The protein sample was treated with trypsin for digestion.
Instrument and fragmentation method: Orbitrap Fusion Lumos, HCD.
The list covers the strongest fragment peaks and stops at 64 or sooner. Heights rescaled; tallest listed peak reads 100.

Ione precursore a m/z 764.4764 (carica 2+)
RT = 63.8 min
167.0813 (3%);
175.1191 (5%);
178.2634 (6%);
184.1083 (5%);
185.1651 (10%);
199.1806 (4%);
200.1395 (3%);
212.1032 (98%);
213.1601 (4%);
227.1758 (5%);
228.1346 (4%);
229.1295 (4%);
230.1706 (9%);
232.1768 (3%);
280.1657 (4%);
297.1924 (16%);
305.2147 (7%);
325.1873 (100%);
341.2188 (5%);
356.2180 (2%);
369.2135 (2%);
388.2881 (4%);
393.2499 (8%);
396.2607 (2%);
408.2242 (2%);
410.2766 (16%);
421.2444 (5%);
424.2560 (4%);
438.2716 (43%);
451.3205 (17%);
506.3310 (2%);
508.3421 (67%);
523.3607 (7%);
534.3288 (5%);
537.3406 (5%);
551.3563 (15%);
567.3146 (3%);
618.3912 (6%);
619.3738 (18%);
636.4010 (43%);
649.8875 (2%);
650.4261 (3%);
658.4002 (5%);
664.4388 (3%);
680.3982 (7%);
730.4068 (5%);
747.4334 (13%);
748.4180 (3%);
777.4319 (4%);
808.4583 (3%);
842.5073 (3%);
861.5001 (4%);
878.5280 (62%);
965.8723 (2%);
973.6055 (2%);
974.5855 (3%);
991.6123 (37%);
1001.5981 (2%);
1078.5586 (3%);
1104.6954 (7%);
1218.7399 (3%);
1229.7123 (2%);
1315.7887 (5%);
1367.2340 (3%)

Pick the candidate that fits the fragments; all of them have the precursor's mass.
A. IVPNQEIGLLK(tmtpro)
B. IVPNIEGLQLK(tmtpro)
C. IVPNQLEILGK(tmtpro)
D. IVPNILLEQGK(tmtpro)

Candidate D.

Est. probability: 99%
Peak assignments: 184.1083 int PN-CO, 185.1651 a2, 199.1806 int IL-CO, 200.1395 int NI-CO, 212.1032 int PN, 213.1601 b2, 227.1758 int IL, 228.1346 int NI, 305.2147 tag ion, 325.1873 int PNI, 341.2188 int NIL, 356.2180 int LLE, 396.2607 a4, 424.2560 b4, 438.2716 int PNIL, 451.3205 y1, 508.3421 y2, 537.3406 b5, 551.3563 int PNILL, 618.3912 y3-H2O, 619.3738 y3-NH3, 636.4010 y3, 649.8875 y9-NH3++, 650.4261 b6, 658.4002 y9++, 680.3982 int PNILLE, 747.4334 y4-H2O, 748.4180 y4-NH3, 861.5001 y5-NH3, 878.5280 y5, 973.6055 y6-H2O, 974.5855 y6-NH3, 991.6123 y6, 1104.6954 y7, 1218.7399 y8, 1315.7887 y9